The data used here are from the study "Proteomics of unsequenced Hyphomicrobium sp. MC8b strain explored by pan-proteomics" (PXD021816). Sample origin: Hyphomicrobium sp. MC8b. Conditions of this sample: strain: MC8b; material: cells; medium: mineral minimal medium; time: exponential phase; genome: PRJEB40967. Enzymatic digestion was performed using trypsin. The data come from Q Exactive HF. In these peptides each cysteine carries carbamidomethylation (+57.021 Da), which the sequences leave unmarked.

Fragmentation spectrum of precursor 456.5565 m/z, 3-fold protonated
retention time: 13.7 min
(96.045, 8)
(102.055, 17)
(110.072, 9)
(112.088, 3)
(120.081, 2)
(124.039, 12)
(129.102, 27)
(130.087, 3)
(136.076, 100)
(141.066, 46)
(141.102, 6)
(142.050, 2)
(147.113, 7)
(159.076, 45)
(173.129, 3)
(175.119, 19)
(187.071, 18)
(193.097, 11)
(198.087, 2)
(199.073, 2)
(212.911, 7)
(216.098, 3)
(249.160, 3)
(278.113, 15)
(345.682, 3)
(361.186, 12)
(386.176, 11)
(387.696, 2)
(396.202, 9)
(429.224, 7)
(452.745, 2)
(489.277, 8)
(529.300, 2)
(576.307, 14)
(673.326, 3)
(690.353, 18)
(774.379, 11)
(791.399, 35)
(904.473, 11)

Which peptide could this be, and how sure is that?
1. GEGGYLTNSKGER [0.99]

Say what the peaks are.
102.055,imm(E)
112.088,imm(R-NH3)
136.076,imm(Y)
159.076,a2
175.119,y1
187.071,b2
216.098,a3
278.113,int. GGY
345.682,y6++
361.186,y3
387.696,y7-NH3++
396.202,y7++
452.745,y8++
489.277,y4
576.307,y5
673.326,y6-NH3
690.353,y6
774.379,y7-NH3
791.399,y7
904.473,y8

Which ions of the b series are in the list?
b2.

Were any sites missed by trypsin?
No cut occurred after K10, so the count is 1.

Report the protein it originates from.
Succinate dehydrogenase flavoprotein subunit (SAMN04488557_3287, A0A1I7NSN5, Hyphomicrobium facile), residues 281 to 293 (not unique: other genes encoding it, 1).

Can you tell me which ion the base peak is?
m/z 136.076 is identified as imm(Y), representing the immonium ion of tyrosine.